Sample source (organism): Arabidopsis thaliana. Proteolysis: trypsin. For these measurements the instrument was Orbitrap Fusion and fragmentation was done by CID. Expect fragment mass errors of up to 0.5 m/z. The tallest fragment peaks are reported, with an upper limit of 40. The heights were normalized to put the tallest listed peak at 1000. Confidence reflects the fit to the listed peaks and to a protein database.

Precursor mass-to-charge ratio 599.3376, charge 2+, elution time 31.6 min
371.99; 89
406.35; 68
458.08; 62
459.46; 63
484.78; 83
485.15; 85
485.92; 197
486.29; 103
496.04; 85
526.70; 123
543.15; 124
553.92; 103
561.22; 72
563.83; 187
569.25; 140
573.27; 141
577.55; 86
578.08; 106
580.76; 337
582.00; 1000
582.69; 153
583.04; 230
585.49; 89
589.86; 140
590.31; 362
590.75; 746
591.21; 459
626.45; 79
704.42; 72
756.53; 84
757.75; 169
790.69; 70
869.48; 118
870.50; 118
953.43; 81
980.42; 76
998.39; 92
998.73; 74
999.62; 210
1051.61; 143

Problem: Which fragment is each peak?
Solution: 563.83 (y9²⁺), 573.27 (b5), 590.75 (parent-H2O²⁺), 591.21 (parent-NH3²⁺), 756.53 (y6), 869.48 (y7), 980.42 (y8-H2O), 998.39 (y8), 1051.61 (b9)

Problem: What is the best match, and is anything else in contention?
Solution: AKELMEHLVK [confident]

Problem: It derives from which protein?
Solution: Probable phosphoglucomutase, cytoplasmic 1 (At1g23190, O49299), residues 458 to 467; the same sequence is also encoded elsewhere (other genes: 4).

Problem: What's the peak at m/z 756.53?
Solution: m/z 756.53 corresponds to y6, i.e. the last 6 residues (MEHLVK), charge 1+.